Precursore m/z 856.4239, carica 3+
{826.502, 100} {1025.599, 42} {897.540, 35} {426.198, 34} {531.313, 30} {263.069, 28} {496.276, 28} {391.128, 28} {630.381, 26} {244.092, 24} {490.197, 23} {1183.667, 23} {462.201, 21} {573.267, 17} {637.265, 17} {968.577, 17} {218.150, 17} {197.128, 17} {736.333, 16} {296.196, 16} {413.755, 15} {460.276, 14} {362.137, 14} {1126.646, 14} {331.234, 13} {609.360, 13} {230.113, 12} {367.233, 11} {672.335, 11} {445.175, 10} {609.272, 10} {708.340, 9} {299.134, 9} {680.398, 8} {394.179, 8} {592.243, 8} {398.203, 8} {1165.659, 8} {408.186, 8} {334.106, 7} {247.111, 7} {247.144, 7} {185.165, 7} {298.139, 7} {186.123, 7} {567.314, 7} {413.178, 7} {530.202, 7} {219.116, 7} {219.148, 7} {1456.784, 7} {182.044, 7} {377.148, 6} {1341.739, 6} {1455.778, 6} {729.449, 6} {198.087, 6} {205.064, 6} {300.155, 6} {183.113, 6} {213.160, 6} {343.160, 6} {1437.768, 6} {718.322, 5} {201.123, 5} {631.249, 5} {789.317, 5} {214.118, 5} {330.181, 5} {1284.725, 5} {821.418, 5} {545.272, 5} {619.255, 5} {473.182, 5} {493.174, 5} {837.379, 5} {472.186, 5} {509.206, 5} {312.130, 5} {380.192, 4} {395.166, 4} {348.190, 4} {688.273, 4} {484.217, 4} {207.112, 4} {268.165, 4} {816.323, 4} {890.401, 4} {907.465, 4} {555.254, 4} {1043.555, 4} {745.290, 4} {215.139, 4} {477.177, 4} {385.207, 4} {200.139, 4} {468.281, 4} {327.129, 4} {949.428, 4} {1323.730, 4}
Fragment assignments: 218.150 y2; 331.234 y3; 460.276 y4; 531.313 y5; 630.381 y6; 729.449 y7; 826.502 y8; 413.755 y8 2+; 897.540 y9; 968.577 y10; 1025.599 y11; 1126.646 y12; 1183.667 y13; 1284.725 y14; 1341.739 y15; 1455.778 y17; 244.092 b3; 391.128 b4; 490.197 b5; 637.265 b6; 736.333 b7; 837.379 b8; 200.139 y2-H2O; 201.123 y2-NH3; 1165.659 y13-H2O; 1323.730 y15-H2O; 1437.768 y17-H2O; 821.418 y19-H2O 2+; 907.465 y21-H2O 2+; 327.129 b4-CH4SO; 426.198 b5-CH4SO; 472.186 b5-H2O; 573.267 b6-CH4SO; 619.255 b6-H2O; 672.335 b7-CH4SO; 718.322 b7-H2O; 890.401 b9-H2O; 462.201 a5; 609.272 a6; 708.340 a7; 197.128 internal PV; 205.064 internal GM[Oxidation]; 219.116 internal M[Oxidation]V-CO; 219.148 internal VF-CO; 230.113 internal TAG; 247.111 internal M[Oxidation]V; 247.144 internal VF; 263.069 internal DM[Oxidation]; 268.165 internal APV; 296.196 internal PVV; 300.155 internal VAE; 330.181 internal FVT-H2O; 334.106 internal ADM[Oxidation]; 348.190 internal FVT; 362.137 internal DM[Oxidation]V; 367.233 internal APVV; 377.148 internal TAGM[Oxidation]; 385.207 internal AEIA; 394.179 internal M[Oxidation]VF; 496.276 internal PVVAE; 509.206 internal DM[Oxidation]VF; 609.360 internal PVVAEI; 1456.784 y17 iso1
Candidate: GADM[Oxidation]VFVTAGM[Oxidation]GGGTGTGAAPVVAEIAK (0.99)
Mods: oxidation on M4 and oxidation on M11 | Molecular formula: C109H179N29O38S2 | Calculated mass: 2566.2407 Da | Error: +3.6 ppm | Explained intensity: 81% | Organism: Acetivibrio thermocellus | Precursor neutral mass: 2566.250 Da | Stretches of unproven order: G1-D3, A9-M11, A27-K28

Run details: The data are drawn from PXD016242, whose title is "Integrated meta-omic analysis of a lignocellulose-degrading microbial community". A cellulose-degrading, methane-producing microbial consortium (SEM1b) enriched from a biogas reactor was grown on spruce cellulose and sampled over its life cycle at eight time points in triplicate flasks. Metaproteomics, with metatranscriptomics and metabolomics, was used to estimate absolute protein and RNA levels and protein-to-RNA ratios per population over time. Experimental condition: organism: SEM1b microbial consortium (Ruminiclostridium thermocellum, Coprothermobacter proteolyticus, Methanothermobacter thermautotrophicus and others); material: cells from culture; medium: spruce cellulose medium; time: 13 h. The proteins underwent trypsin digestion. The fragmentation method was HCD, and the measurements were made on Q Exactive.